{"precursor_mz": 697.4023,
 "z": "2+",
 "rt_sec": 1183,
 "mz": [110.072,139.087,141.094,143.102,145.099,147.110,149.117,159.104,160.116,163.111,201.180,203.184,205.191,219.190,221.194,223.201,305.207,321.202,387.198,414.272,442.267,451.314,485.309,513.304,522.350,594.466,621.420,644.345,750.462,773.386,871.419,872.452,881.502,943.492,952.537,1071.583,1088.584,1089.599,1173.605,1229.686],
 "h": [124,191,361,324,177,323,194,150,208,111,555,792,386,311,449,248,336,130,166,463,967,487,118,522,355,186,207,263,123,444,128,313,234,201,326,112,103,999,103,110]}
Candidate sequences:
* [iTRAQ8plex]-HAMEVAK[iTRAQ8plex]	high
Formula: C47[13C]14H104N16[15N]2O16S | Monoisotopic mass: 1392.8009 Da | Matched intensity: 43% | Bond coverage: 6 of 6 | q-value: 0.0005 | Measured neutral mass: 1392.790 Da | Residues whose order the peaks leave open: none
Ions assigned: {"451.314": "y1", "522.350": "y2", "621.420": "y3", "750.462": "y4", "881.502": "y5", "952.537": "y6", "442.267": "b1", "513.304": "b2", "644.345": "b3", "773.386": "b4", "387.198": "b4^2", "872.452": "b5", "943.492": "b6", "414.272": "a1", "485.309": "a2", "110.072": "imm H"}

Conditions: Species sampled: Sus scrofa domesticus. Recorded for this sample: run type: fraction series; strain: Duroc x Landrace x Large White crossbred; material: longissimus dorsi skeletal muscle; multiplexed diets: control (1.31% lysine), lysine deficiency (0.83% lysine), lysine rescue, pooled reference; fraction: 10. Protease for the digest: trypsin. MS/MS on Orbitrap Fusion, fragmentation by HCD.